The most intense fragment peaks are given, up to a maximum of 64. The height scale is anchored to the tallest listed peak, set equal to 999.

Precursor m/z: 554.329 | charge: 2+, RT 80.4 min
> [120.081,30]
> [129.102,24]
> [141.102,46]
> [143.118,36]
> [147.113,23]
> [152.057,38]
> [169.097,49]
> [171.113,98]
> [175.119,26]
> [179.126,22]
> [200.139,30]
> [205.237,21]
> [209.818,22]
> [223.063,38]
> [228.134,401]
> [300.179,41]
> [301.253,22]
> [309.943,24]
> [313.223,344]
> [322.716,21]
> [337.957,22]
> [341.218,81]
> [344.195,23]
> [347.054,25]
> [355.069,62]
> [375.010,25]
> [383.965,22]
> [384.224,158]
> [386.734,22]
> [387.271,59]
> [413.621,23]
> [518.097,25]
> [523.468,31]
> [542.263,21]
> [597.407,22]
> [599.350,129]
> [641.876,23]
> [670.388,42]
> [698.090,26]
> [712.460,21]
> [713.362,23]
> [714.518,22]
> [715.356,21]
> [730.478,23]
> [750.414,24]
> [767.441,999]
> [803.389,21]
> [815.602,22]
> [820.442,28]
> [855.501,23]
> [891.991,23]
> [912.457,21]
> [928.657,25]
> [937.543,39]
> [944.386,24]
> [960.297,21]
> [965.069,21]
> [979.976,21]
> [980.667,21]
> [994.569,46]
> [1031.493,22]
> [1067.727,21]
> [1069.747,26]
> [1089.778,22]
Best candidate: IGGLPAPDVIR
Conf.: 0.99
Calculated mass: 1106.6448 Da
Cleavages seen: 8 of 10
Neutral mass: 1106.643 Da
Residues the ladder does not order: P7-D8, V9-I10
Interpreted peaks: 175.119 (y1+ +R) | 387.271 (y3+ +VI) | 599.350 (y5+ +PD) | 300.179 (y5++) | 670.388 (y6+ +A) | 767.441 (y7+ +P) | 384.224 (y7++) | 937.543 (y9+ +GL) | 994.569 (y10+ +G) | 171.113 (b2+ +IG) | 228.134 (b3+ +G) | 341.218 (b4+ +L) | 750.414 (y7-NH3+) | 143.118 (a2+) | 200.139 (a3+) | 313.223 (a4+) | 141.102 (int(PA-CO)) | 169.097 (int(PA))

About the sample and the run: The biological source of the sample is Chlamydomonas reinhardtii. The sample: material: soluble secretome of mating gametes; extract: SDS-PAGE gel slice, tryptic digest. Enzyme used for proteolysis: trypsin. MS instrument: Orbitrap Fusion.